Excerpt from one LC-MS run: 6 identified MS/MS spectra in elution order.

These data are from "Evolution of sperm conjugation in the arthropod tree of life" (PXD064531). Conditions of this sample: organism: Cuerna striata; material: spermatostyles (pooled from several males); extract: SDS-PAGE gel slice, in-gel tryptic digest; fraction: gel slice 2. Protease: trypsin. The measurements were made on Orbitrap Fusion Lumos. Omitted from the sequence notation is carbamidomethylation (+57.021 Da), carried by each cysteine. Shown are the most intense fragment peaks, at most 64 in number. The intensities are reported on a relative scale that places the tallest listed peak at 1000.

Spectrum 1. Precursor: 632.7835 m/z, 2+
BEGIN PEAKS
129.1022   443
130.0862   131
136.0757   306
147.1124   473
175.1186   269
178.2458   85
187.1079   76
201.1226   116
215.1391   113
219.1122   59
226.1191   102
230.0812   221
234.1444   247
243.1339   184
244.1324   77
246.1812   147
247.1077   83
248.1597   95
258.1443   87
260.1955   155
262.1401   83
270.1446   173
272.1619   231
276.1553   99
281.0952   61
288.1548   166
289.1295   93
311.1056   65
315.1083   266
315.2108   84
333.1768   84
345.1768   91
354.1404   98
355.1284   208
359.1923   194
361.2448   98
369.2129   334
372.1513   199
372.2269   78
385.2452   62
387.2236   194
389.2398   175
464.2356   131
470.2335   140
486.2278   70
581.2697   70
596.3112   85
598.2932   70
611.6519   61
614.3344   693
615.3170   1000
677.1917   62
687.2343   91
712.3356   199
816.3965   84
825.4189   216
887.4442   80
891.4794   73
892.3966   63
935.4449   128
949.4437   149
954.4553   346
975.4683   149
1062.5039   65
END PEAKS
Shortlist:
  YM(+15.99)ELNQHADK: secure, 99%
Molecular formula: C53H81N15O19S
Matched intensity: 25%
Bonds covered: 8 of 9
Neutral mass: 1263.552 Da
Residues the ladder does not order: Y1-M2
Marked peaks: 129.1022 is y1-18 | 130.0862 is y1-17 | 136.0757 is imm Y | 147.1124 is y1 | 247.1077 is b2-64 | 262.1401 is y2 | 311.1056 is b2 | 333.1768 is y3 | 470.2335 is y4 | 581.2697 is y5-17 | 598.2932 is y5 | 712.3356 is y6 | 825.4189 is y7 | 954.4553 is y8

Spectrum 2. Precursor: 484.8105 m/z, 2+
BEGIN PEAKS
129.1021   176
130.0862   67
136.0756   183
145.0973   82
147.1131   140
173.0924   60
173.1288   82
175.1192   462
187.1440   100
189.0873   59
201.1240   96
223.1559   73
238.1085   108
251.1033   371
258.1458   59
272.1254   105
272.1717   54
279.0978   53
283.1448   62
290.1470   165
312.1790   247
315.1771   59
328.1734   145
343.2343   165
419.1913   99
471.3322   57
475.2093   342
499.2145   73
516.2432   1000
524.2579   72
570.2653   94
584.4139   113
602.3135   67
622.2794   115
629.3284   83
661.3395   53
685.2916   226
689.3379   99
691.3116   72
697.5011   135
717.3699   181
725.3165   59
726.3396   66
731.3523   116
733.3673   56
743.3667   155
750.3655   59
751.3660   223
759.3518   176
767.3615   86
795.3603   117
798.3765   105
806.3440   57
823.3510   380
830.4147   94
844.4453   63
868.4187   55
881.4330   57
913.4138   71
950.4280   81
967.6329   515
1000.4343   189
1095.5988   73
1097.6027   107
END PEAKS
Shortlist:
  GDVLLKPVK: probable, 90%
Molecular formula: C45H81N11O12
Matched intensity: 11%
Bonds covered: 5 of 8
Neutral mass: 967.606 Da
Residues the ladder does not order: G1-V3, P7-V8
Marked peaks: 129.1021 is y1-18 | 130.0862 is y1-17 | 147.1131 is y1 | 272.1254 is b3 | 343.2343 is y3 | 471.3322 is y4 | 584.4139 is y5 | 697.5011 is y6
Another precursor seems to contribute: RGNM(+15.99)FSNLPEDR/3 at m/z 484.56, with 175.1192 is y1 | 290.1470 is y2 | 328.1734 is b3 | 419.1913 is y3 | 475.2093 is b4 | 516.2432 is y4 | 622.2794 is b5 | 629.3284 is y5 | 743.3667 is y6 | 823.3510 is b7

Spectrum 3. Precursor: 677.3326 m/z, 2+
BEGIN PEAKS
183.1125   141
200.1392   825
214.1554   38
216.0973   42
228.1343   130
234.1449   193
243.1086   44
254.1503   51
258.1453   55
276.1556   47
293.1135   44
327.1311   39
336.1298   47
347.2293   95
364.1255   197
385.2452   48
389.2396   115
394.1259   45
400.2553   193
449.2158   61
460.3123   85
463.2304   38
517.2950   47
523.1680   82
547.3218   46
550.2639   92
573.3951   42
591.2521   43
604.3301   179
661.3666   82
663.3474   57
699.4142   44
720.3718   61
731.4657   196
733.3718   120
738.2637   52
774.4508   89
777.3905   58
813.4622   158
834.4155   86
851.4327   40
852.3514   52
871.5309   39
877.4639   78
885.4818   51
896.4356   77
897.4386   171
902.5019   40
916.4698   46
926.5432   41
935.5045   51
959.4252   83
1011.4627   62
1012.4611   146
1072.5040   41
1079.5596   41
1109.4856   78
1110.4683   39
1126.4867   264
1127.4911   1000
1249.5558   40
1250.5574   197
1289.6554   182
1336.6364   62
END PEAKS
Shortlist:
  (-17.03)-QDHINM(+15.99)ITNLR: probable, 90%
Molecular formula: C56H92N18O19S
Matched intensity: 9%
Bonds covered: 3 of 10
Neutral mass: 1352.651 Da
Residues the ladder does not order: Q1-H3, M6-R11
Marked peaks: 336.1298 is a3 | 364.1255 is b3 | 591.2521 is b5 | 699.4142 is y6-64 | 813.4622 is y7-64 | 877.4639 is y7 | 926.5432 is y8-64
Another precursor seems to contribute: NIDDYESQLEK/2 at m/z 677.31, with 228.1343 is b2 | 276.1556 is y2 | 389.2396 is y3 | 517.2950 is y4 | 604.3301 is y5 | 733.3718 is y6 | 896.4356 is y7 | 1011.4627 is y8 | 1126.4867 is y9

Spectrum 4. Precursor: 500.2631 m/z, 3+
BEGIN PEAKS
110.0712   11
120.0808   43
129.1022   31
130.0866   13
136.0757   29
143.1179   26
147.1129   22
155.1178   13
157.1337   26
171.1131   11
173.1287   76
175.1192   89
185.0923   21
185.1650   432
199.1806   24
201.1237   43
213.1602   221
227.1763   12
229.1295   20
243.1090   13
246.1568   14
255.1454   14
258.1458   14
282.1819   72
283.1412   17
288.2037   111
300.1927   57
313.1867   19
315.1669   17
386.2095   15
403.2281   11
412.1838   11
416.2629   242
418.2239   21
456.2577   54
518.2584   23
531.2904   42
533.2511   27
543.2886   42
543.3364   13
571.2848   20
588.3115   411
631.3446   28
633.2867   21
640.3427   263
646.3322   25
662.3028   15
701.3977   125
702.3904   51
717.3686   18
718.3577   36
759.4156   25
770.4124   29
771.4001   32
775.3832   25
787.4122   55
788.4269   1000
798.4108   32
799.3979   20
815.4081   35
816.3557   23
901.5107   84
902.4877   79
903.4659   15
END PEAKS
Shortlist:
  GIPKDEIIDEVDR: probable, 90%
Molecular formula: C64H107N17O24
Matched intensity: 4%
Bonds covered: 4 of 12
Neutral mass: 1497.767 Da
Residues the ladder does not order: G1-I2, P3-I8, E10-D12
Marked peaks: 143.1179 is a2 | 171.1131 is b2 | 175.1192 is y1 | 518.2584 is y4 | 633.2867 is y5
Another precursor seems to contribute: VLSIGDGIAR/2 at m/z 500.79, with 213.1602 is b2 | 246.1568 is y2 | 300.1927 is b3 | 416.2629 is y4 | 531.2904 is y5 | 588.3115 is y6 | 701.3977 is y7 | 788.4269 is y8 | 901.5107 is y9

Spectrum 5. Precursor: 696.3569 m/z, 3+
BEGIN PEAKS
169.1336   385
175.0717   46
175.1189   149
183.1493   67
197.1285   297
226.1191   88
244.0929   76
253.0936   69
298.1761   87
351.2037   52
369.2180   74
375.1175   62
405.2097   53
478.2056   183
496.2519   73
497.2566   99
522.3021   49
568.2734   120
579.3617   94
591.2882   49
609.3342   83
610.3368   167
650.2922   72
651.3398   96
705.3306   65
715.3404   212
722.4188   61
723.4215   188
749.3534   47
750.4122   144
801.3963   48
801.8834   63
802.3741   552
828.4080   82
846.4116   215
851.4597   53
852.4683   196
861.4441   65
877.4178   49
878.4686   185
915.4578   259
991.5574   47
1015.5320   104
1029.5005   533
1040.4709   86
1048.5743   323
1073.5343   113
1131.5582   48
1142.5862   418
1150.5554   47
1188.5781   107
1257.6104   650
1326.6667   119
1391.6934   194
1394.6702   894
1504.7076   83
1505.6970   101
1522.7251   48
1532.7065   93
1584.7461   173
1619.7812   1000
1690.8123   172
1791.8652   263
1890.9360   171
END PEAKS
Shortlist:
  VPVTAPQHDINLSFYTER: secure, 99%
Molecular formula: C94H143N25O29
Matched intensity: 65%
Bonds covered: 15 of 17
Neutral mass: 2086.049 Da
Residues the ladder does not order: V1-P2, T16-E17
Marked peaks: 169.1336 is a2 | 175.1189 is y1 | 197.1285 is b2 | 226.1191 is int. PQ | 253.0936 is int. HD | 298.1761 is int. PVT | 405.2097 is y3 | 478.2056 is int. PQHD | 568.2734 is y4 | 591.2882 is int. PQHDI | 705.3306 is int. PQHDIN | 715.3404 is y5 | 801.3963 is y13-18^2 | 801.8834 is y13-17^2 | 802.3741 is y6 | 915.4578 is y7 | 1029.5005 is y8 | 1142.5862 is y9 | 1257.6104 is y10 | 1394.6702 is y11 | 1504.7076 is y12-18 | 1505.6970 is y12-17 | 1522.7251 is y12 | 1619.7812 is y13 | 1690.8123 is y14 | 1791.8652 is y15 | 1890.9360 is y16
Another precursor seems to contribute: ENVGLQVEAIYR/2 at m/z 695.87, with 244.0929 is b2 | 522.3021 is y4 | 750.4122 is y6 | 878.4686 is y7 | 991.5574 is y8 | 1048.5743 is y9

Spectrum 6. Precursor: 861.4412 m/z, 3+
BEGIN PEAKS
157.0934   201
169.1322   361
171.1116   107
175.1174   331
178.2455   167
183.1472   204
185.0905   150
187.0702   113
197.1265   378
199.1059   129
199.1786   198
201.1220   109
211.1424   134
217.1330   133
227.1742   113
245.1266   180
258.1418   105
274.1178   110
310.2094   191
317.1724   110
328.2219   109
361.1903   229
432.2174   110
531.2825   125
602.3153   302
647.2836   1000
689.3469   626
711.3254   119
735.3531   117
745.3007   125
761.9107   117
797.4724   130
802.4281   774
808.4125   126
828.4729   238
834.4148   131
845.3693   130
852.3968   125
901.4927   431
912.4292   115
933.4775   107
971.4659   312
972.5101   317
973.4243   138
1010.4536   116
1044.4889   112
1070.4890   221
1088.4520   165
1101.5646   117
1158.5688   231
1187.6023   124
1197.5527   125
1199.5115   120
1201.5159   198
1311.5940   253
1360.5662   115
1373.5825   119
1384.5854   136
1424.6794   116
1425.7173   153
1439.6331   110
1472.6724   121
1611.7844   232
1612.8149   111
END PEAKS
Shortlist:
  IITVEDHYPEGGLGEAVISAVAGER: secure, 99%
Molecular formula: C113H180N30O39
Matched intensity: 37%
Bonds covered: 15 of 24
Neutral mass: 2581.302 Da
Residues the ladder does not order: V4-H7, P9-E10, E15-A16, A22-E24
Marked peaks: 175.1174 is y1 | 199.1786 is a2 | 227.1742 is b2 | 258.1418 is int. SAV | 310.2094 is b3-18 | 328.2219 is b3 | 432.2174 is y4 | 531.2825 is y5 | 602.3153 is y6 | 689.3469 is y7 | 802.4281 is y8 | 808.4125 is b7 | 901.4927 is y9 | 971.4659 is b8 | 1101.5646 is y11 | 1197.5527 is b10 | 1311.5940 is b12 | 1424.6794 is b13 | 1611.7844 is y17